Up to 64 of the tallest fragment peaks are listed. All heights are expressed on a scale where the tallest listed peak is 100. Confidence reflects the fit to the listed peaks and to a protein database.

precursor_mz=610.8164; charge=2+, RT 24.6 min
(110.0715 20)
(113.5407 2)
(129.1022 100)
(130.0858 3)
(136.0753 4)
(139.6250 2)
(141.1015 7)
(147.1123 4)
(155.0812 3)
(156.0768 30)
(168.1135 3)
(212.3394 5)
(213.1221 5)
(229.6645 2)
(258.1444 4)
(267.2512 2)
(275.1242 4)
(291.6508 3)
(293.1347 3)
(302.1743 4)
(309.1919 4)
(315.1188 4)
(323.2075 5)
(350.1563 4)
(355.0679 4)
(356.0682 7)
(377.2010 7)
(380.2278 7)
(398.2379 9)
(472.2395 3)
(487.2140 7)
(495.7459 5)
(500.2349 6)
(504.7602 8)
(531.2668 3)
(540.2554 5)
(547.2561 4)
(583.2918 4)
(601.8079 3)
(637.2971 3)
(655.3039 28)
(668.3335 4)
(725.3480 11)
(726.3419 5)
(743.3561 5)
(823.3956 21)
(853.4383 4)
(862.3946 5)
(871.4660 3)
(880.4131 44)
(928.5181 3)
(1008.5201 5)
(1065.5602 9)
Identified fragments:
156.08	y1
293.13	y2
350.16	y3
487.21	y4
655.30	y6
726.34	y7
823.40	y8
880.41	y9
1008.52	y10
504.76	y10++
213.12	b2
398.24	b4
871.47	b9
1065.56	b11
275.12	y2-H2O
323.21	b3-H2O
380.23	b4-H2O
601.81	prec-H2O++
155.08	int(GP)
500.23	int(PAHGH)
531.27	int(PAPAHG)
110.07	imm. H
Plausible peptides: {"(fo)-ALKGPAPAHGHH": "fairly high, 85%"}
Theoretical neutral mass: 1219.6210 Da; Bond coverage: 9 of 11; Observed mass: 1219.618 Da

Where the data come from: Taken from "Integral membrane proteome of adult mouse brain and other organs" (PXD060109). Organism(s): Mus musculus. Sample conditions: genotype: wild type; material: heart; extract: integral membrane fraction (carbonate-extracted); time: adult. Digested with trypsin.